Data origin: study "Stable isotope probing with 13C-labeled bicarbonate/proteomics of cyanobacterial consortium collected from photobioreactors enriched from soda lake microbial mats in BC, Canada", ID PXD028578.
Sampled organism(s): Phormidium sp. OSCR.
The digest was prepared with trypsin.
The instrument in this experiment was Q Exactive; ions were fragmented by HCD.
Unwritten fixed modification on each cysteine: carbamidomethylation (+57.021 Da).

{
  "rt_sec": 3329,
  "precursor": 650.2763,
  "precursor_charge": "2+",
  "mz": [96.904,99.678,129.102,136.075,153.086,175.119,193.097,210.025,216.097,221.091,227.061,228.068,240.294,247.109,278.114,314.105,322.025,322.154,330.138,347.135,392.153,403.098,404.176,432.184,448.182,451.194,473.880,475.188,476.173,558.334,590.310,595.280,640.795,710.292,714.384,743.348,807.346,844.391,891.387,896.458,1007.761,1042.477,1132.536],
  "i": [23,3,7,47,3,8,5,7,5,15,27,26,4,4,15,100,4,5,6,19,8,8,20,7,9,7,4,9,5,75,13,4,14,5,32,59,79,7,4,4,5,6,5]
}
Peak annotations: 136.075 is immonium Y, 175.119 is y1, 193.097 is a2, 221.091 is b2, 278.114 is b3, 322.154 is y2, 330.138 is GGNT internal, 347.135 is y5-NH3++, 392.153 is b4, 404.176 is y6++, 451.194 is y3, 475.188 is b5-H2O, 476.173 is b5-NH3, 710.292 is y5, 743.348 is y6-CH4SO, 807.346 is y6, 844.391 is y7-CH4SO
Sequences that fit:
* YGGNTPCVEM(+15.99)R [99%]
Modified residues: oxidation on M10 | Calculated monoisotopic mass: 1298.5384 Da | Mass error: -0.2 ppm | Explained intensity: 44% | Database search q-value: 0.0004 | Order not shown by the fragments: Y1-G2, C7-V8